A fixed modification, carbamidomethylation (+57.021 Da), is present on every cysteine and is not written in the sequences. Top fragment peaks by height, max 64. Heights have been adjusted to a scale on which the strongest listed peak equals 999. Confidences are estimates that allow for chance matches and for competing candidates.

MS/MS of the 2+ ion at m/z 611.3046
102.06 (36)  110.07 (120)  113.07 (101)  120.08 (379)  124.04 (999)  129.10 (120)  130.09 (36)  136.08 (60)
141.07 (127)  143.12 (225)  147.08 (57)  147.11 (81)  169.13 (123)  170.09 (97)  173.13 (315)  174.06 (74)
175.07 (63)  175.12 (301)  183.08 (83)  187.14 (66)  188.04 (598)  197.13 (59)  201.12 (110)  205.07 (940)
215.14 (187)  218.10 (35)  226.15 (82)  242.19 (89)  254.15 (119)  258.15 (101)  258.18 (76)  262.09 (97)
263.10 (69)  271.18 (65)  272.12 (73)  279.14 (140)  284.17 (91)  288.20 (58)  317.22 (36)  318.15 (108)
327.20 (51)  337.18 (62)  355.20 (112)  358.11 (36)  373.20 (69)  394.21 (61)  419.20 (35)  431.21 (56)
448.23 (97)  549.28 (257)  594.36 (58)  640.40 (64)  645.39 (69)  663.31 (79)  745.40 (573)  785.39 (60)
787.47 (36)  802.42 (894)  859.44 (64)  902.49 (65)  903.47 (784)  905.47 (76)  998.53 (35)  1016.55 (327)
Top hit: SLNMLTDYHK - tentative
Explained peaks:
102.06 (36)(?)  110.07 (120)(immonium H)  113.07 (101)(?)  120.08 (379)(?)  124.04 (999)(?)  129.10 (120)(y1-H2O)  130.09 (36)(y1-NH3)  136.08 (60)(immonium Y)
141.07 (127)(?)  143.12 (225)(?)  147.08 (57)(?)  147.11 (81)(y1)  169.13 (123)(?)  170.09 (97)(?)  173.13 (315)(a2)  174.06 (74)(?)
175.07 (63)(?)  175.12 (301)(?)  183.08 (83)(?)  187.14 (66)(?)  188.04 (598)(?)  197.13 (59)(?)  201.12 (110)(b2)  205.07 (940)(?)
215.14 (187)(?)  218.10 (35)(?)  226.15 (82)(?)  242.19 (89)(?)  254.15 (119)(?)  258.15 (101)(?)  258.18 (76)(?)  262.09 (97)(?)
263.10 (69)(?)  271.18 (65)(?)  272.12 (73)(?)  279.14 (140)(?)  284.17 (91)(y2)  288.20 (58)(?)  317.22 (36)(?)  318.15 (108)(?)
327.20 (51)(?)  337.18 (62)(?)  355.20 (112)(?)  358.11 (36)(?)  373.20 (69)(?)  394.21 (61)(?)  419.20 (35)(?)  431.21 (56)(?)
448.23 (97)(?)  549.28 (257)(?)  594.36 (58)(?)  640.40 (64)(?)  645.39 (69)(?)  663.31 (79)(y5)  745.40 (573)(?)  785.39 (60)(?)
787.47 (36)(?)  802.42 (894)(?)  859.44 (64)(?)  902.49 (65)(?)  903.47 (784)(?)  905.47 (76)(?)  998.53 (35)(?)  1016.55 (327)(?)

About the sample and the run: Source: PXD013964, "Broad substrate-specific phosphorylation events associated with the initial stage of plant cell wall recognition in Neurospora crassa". The sample derives from Neurospora crassa. Sample conditions: strain: FGSC 2489; genotype: wild type; medium: Vogel's salts, pre-grown on 2% sucrose; treatment: D-galacturonic acid + L-rhamnose; dose: 1 mM each; time: 2 minute. Proteolysis: trypsin. Spectrometer: Q Exactive.